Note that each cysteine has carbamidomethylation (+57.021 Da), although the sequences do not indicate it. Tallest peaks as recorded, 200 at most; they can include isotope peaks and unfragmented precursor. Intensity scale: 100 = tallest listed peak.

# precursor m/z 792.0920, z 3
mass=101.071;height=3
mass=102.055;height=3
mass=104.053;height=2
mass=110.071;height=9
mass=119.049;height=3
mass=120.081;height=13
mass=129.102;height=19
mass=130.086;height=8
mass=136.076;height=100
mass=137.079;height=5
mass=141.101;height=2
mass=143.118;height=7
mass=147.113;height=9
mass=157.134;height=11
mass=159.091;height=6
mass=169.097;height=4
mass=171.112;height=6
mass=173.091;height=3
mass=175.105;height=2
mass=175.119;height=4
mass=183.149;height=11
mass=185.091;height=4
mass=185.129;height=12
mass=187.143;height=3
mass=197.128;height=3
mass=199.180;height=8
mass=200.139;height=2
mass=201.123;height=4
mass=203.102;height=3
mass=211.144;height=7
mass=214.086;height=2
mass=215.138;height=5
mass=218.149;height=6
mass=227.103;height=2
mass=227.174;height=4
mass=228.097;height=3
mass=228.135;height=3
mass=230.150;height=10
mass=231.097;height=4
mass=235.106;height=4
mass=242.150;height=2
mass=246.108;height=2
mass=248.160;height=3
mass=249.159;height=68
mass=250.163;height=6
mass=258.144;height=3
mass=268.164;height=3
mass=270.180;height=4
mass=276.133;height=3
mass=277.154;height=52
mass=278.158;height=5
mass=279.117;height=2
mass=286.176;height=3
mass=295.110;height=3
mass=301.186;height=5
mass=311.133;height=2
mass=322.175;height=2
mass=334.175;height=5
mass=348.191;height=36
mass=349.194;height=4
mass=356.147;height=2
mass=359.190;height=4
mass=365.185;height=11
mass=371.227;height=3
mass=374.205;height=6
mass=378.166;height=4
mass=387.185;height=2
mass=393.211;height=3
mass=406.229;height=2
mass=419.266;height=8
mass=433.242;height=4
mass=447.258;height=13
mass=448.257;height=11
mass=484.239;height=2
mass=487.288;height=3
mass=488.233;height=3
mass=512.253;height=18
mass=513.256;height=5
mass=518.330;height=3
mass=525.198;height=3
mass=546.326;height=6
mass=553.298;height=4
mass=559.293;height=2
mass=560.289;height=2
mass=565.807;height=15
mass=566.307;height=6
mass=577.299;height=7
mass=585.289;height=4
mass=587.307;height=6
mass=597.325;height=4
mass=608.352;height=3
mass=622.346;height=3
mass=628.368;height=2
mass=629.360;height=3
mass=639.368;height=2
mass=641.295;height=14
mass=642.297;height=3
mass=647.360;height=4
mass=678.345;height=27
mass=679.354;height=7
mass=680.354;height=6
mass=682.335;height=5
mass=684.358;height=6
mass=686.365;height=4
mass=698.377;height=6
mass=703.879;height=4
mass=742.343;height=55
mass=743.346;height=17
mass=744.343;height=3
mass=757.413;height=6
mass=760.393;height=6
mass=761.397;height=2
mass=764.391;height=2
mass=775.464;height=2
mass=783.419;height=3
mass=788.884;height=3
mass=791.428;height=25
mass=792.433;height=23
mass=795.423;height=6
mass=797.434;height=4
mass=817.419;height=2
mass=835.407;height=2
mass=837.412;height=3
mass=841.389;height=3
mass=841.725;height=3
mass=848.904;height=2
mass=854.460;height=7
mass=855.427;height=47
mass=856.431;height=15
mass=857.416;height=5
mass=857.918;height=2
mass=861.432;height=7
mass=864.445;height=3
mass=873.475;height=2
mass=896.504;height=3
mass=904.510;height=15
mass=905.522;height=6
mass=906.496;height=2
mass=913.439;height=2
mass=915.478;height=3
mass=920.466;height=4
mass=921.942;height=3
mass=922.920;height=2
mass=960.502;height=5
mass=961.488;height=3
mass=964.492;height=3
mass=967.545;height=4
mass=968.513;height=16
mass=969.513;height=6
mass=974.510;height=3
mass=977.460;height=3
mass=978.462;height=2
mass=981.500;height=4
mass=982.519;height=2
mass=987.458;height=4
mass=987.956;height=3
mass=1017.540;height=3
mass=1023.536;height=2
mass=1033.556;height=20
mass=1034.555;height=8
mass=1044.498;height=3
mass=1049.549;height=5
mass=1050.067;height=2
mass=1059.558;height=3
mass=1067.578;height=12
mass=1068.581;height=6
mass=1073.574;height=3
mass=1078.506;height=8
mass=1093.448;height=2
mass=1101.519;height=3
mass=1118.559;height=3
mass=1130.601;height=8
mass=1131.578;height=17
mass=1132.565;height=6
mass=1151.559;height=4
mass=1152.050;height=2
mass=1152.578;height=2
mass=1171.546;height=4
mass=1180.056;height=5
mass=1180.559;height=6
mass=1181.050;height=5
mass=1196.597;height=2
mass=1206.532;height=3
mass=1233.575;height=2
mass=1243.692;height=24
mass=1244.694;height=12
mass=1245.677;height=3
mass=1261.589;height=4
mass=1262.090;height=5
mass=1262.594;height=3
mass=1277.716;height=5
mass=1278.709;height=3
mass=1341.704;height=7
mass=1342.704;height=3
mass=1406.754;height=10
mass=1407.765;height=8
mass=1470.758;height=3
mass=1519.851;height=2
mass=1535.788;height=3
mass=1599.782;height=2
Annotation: 102.055 is imm(E); 104.053 is imm(M); 120.081 is imm(F); 129.102 is y1-H2O; 130.086 is y1-NH3; 136.076 is imm(Y); 137.079 is imm(Y) isotope; 143.118 is int AV-CO; 147.113 is y1; 171.112 is int AV; 183.149 is int PI-CO; 187.143 is int IT-CO; 197.128 is int IT-H2O; 199.180 is int II-CO; 200.139 is y2-H2O; 201.123 is y2-NH3; 203.102 is int TE-CO; 211.144 is int PI; 215.138 is int IT; 218.149 is y2; 227.103 is int EP; 227.174 is int II; 230.150 is int TK; 231.097 is int TE; 235.106 is int YA; 249.159 is a2; 250.163 is a2 isotope; 258.144 is int KE; 270.180 is int AVV; 277.154 is b2; 278.158 is b2 isotope; 295.110 is int FM[+15.9949]; 301.186 is y3-CH4SO; 334.175 is int YAV; 348.191 is b3; 349.194 is b3 isotope; 356.147 is int EEP; 359.190 is int TKE; 365.185 is y3; 371.227 is int AVVT; 374.205 is int PIY; 378.166 is int TEF; 387.185 is int KEE; 419.266 is a4; 433.242 is int YAVV; 447.258 is b4; 448.257 is y4-CH4SO; 484.239 is int KEEP; 487.288 is int PIYI; 488.233 is int TKEE; 512.253 is y4; 513.256 is y4 isotope; 518.330 is a5; 525.198 is int TEFM[+15.9949]; 546.326 is b5; 565.807 is b10++; 566.307 is b10++ isotope; 577.299 is y5-CH4SO; 622.346 is b11++; 629.360 is b6-H2O; 641.295 is y5; 642.297 is y5 isotope; 678.345 is y6-CH4SO; 679.354 is y6-CH4SO isotope; 680.354 is y6-CH4SO 2nd isotope; 703.879 is b12++; 742.343 is y6; 743.346 is y6 isotope; 744.343 is y6 2nd isotope; 775.464 is b7; 791.428 is y7-CH4SO; 792.433 is y7-CH4SO isotope; 837.412 is y7-H2O; 855.427 is y7; 856.431 is y7 isotope; 864.445 is y14++; 904.510 is b8; 905.522 is b8 isotope; 968.513 is y8; 969.513 is y8 isotope; 1033.556 is b9; 1034.555 is b9 isotope; 1067.578 is y9-CH4SO; 1068.581 is y9-CH4SO isotope; 1130.601 is b10; 1131.578 is y9; 1243.692 is b11; 1244.694 is b11 isotope; 1277.716 is y11-CH4SO; 1278.709 is y11-CH4SO isotope; 1341.704 is y11; 1342.704 is y11 isotope; 1406.754 is b12; 1407.765 is b12 isotope; 1470.758 is y12; 1519.851 is b13; 1535.788 is y13-CH4SO; 1599.782 is y13
Putative peptide: LYAVVTKEEPIYIITEFM[+15.9949]AK
Certainty: 0.99
Calculated monoisotopic mass: 2373.2542 Da
Error: -0.0 ppm
Share of listed intensity explained: 74%
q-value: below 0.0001
Source protein: Tyrosine-protein kinase Lyn (Lyn, P25911)
Residues: 305-324
Species: Mus musculus

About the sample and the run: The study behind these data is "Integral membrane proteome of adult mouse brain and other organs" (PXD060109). Sample: Mus musculus. Recorded for this sample: genotype: wild type; material: spleen; extract: integral membrane fraction (carbonate-extracted); time: adult. Proteins were cut into peptides with trypsin.